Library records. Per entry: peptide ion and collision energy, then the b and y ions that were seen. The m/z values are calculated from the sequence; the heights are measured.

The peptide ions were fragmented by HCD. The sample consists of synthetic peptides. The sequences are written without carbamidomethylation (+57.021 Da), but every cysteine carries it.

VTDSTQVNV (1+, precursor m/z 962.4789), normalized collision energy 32
201.12 29 b2
232.13 17 y2
316.15 34 b3
331.20 8 y3
403.18 35 b4
459.26 10 y4
504.23 22 b5
632.29 100 b6
731.36 37 b7
845.40 6 b8

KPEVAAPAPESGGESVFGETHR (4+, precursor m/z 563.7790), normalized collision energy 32
175.12 8 y1
226.15 2 b2
298.67 2 b6++
300.15 4 y5++
312.18 4 y2
347.20 8 b7++
355.20 1 b3
373.68 20 y6++
382.72 2 b8++
413.23 10 y3
423.22 2 y7++
454.27 3 b4
466.73 3 y8++
496.90 24 y14+++
525.30 9 b5
531.25 1 y9++
542.27 6 y4
552.93 2 y16+++
559.76 3 y10++
588.28 6 y11++
596.34 100 b6
599.29 44 y5
600.28 11 y18+++
631.79 20 y12++
693.39 3 b7
696.31 9 y13++
744.84 54 y14++
746.36 56 y6
764.43 57 b8
780.36 5 y15++
828.88 2 y16++
845.43 7 y7
932.46 11 y8
1061.50 1 y9
1118.52 3 y10
1175.54 4 y11
1262.58 9 y12
1391.62 2 y13

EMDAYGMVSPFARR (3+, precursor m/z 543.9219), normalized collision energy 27
175.12 2 y1
261.09 2 b2
323.69 2 y5++
367.21 5 y6++
416.74 7 y7++
482.26 7 y8++
510.77 100 y9++
592.31 66 y10++
627.82 25 y11++
646.38 1 y5
685.34 55 y12++
750.86 5 y13++

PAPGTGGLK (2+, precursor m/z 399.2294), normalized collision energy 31
147.11 8 y1
169.10 32 b2
260.20 2 y2
315.18 48 y7++
317.22 4 y3
350.70 1 y8++
374.24 9 y4
475.29 11 y5
532.31 31 y6
629.36 100 y7
700.40 19 y8

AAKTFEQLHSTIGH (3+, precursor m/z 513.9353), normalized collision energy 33
143.08 24 b2
156.08 99 y1
213.10 53 y2
214.12 23 y4++
271.18 12 b3
326.16 26 y6++
372.22 15 b4
382.71 9 y7++
427.23 20 y4
446.74 7 y8++
511.26 27 y9++
584.79 63 y10++
635.31 100 y11++
648.34 12 b6
651.32 53 y6
699.36 28 y12++
764.40 18 y7
889.48 12 b8
892.46 14 y8
1021.51 10 y9

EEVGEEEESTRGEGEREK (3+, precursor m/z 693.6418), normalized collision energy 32
259.09 23 b2
358.16 1 b3
415.18 2 b4
432.26 1 y3
531.27 1 y9++
574.79 9 y10++
618.32 2 y5
639.31 10 y11++
703.83 20 y12++
768.35 40 y13++
804.38 2 y7
832.87 17 y14++
861.38 100 y15++
910.92 44 y16++
975.44 3 y17++

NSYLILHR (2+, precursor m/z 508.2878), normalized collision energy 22
175.12 20 y1
202.08 60 b2
312.18 40 y2
365.15 80 b3
407.75 60 y6++
425.26 80 y3
451.27 60 y7++
478.23 40 b4
538.35 100 y4
651.43 100 y5
814.49 80 y6

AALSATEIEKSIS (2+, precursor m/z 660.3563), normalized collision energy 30
106.05 30 y1
143.08 81 b2
219.13 29 y2
256.17 84 b3
343.20 58 b4
414.23 27 b5
434.26 62 y4
507.78 23 b10++
515.28 18 b6
551.29 13 b11++
563.30 47 y5
607.83 25 b12++
644.33 19 b7
676.39 42 y6
757.41 18 b8
805.43 36 y7
886.45 18 b9
906.48 63 y8
977.51 50 y9
1014.55 20 b10
1064.55 69 y10
1101.58 100 b11
1177.63 11 y11

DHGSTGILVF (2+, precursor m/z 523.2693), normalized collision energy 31
166.09 33 y1
253.09 4 b2
265.15 22 y2
310.11 1 b3
334.65 5 b7++
391.20 9 b8++
397.15 2 b4
498.19 2 b5
555.22 15 b6
668.30 86 b7
781.38 100 b8
880.45 16 b9

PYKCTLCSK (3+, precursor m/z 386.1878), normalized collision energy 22
147.11 7 y1
195.11 1 b3++
197.59 1 y3++
261.12 15 b2
275.13 8 b4++
304.66 2 y5++
325.65 6 b5++
382.19 5 b6++
384.67 4 y6++
389.22 3 b3
394.18 42 y3
448.72 26 y7++
462.21 3 b7++
505.73 2 b8++
507.26 21 y4
530.25 100 y8++
549.25 2 b4
608.31 11 y5
650.30 3 b5
763.38 1 b6
768.34 24 y6

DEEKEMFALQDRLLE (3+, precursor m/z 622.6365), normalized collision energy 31
148.06 41 y1
245.08 14 b2
261.14 14 y2
374.12 7 b3
443.75 6 y7++
455.19 6 b7++
490.71 6 b8++
530.33 9 y4
631.26 14 b5
645.36 48 y5
746.84 25 b12++
762.30 24 b6
773.42 100 y6
803.38 29 b13++
859.92 9 b14++
886.50 32 y7
909.37 25 b7
957.54 16 y8
980.40 41 b8
1093.49 6 b9

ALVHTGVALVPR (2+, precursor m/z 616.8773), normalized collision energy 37
175.12 7 y1
185.13 40 b2
272.17 25 y2
284.20 4 b3
371.24 7 y3
421.26 11 b4
475.28 24 y9++
484.32 8 y4
522.30 5 b5
524.82 2 y10++
555.36 20 y5
579.32 5 b6
654.43 9 y6
678.39 8 b7
711.45 71 y7
749.43 4 b8
812.50 100 y8
862.51 2 b9
949.56 38 y9
1048.63 7 y10

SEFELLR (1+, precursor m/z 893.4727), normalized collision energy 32
175.12 100 y1
217.08 38 b2
288.20 13 y2
364.15 43 b3
401.29 61 y3
493.19 97 b4
606.28 40 b5
677.40 88 y5
719.36 9 b6